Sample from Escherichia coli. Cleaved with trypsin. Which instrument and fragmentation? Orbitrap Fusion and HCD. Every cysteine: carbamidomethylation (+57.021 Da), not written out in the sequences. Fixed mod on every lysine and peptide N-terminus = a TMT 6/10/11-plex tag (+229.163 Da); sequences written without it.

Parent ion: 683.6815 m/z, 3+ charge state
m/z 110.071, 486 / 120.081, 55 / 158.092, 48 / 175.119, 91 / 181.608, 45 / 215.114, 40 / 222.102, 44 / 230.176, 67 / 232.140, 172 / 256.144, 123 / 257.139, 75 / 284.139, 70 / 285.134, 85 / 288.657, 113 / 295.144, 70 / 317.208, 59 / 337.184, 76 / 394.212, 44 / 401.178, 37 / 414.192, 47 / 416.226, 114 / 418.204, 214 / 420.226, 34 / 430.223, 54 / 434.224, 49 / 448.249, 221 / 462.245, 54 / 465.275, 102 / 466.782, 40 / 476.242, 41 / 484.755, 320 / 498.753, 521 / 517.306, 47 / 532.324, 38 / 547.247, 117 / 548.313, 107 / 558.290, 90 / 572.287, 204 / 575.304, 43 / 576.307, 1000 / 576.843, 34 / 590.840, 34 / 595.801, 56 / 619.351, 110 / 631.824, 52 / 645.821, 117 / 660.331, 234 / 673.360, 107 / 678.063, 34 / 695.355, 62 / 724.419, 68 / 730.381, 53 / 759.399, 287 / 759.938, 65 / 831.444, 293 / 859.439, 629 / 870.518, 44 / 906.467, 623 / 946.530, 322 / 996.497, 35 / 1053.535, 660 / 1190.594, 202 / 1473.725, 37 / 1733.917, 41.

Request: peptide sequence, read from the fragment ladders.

Neutral precursor mass: 2048.023 Da, from m/z 683.6815 at charge 3+.

y ladder from the C-terminus, baseline water + proton = 19.018:
y1 175.119: +156.101 = R
y2 232.140: +57.021 = G
y ion 418.204: +186.064 = a mass that would fit W, or A + D, or E + G
y ion 547.247: +129.043 = E
y ion 660.331: +113.084 = L/I
y ion 759.399: +99.068 = V
y ion 906.467: +147.068 = F
y ion 1053.535: +147.068 = F
y ion 1190.594: +137.059 = H
y ion 1473.725: +283.131 = a mass that would fit P + W
The whole peptide (MH+) lies 575.30 above the last y ion, matching a stretch that the mass alone does not identify

b series, reading in from the N-terminus, initial value a proton (1.007):
b ion 673.360: +672.353 = a stretch that the mass alone does not identify
b ion 859.439: +186.079 = W
b ion 996.497: +137.058 = H

The complement of y 1473.725 lies 97.05 from b 673.360: P

From these steps alone: {575.30}PWHFFVLE{186.064}GR. L stands for leucine or isoleucine, which have the same mass.

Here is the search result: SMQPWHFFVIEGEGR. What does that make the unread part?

[TMT6plex]-SMQ accounts for the 575.30 gap (calc. 575.294).
GE accounts for the 186.064 gap (calc. 186.064).
The whole peptide comes to 2048.014 Da, against 2048.023 measured.

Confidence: high, 99%
Fragment ions: 1053.54 y9, 859.44 b5, 906.47 y8, 498.75 b6^2+, 110.07 imm H, 831.44 a5, 759.40 y7, 660.33 y6, 418.20 y4, 572.29 b7^2+, 1190.59 y10, 232.14 y2, 256.14 internal PW-CO, 645.82 b8^2+, 547.25 y5, 673.36 b4, 175.12 y1, 558.29 b3-H2O, 285.13 internal HF, 257.14 internal HF-CO, 284.14 internal PW, 295.14 internal FF, 695.36 b9^2+, 595.80 y10^2+, 120.08 imm F, 158.09 y1-NH3, 394.21 internal FFV, 215.11 y2-NH3, 401.18 y4-NH3, 1473.73 y12, 996.50 b6